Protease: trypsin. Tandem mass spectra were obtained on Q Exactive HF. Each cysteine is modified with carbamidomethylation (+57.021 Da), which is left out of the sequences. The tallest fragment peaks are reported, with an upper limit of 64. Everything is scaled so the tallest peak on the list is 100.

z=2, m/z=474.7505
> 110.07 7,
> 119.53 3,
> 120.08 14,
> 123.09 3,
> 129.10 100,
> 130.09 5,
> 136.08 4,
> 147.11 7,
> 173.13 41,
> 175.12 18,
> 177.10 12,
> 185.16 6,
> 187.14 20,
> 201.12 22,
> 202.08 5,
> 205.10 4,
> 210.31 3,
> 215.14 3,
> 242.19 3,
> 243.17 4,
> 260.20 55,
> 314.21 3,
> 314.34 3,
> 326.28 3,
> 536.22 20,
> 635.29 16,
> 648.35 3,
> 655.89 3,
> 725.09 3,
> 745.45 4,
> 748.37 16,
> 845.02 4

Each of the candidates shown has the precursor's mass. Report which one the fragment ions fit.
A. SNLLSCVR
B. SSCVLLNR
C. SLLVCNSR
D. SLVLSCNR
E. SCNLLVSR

C, SLLVCNSR. How many b and y ions match? 2 for A, 1 for B, 6 for C, 4 for D and 1 for E.

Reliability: 0.95
Peak labels: 173.13 is a2; 175.12 is y1; 201.12 is b2; 314.21 is b3; 536.22 is y4; 635.29 is y5; 748.37 is y6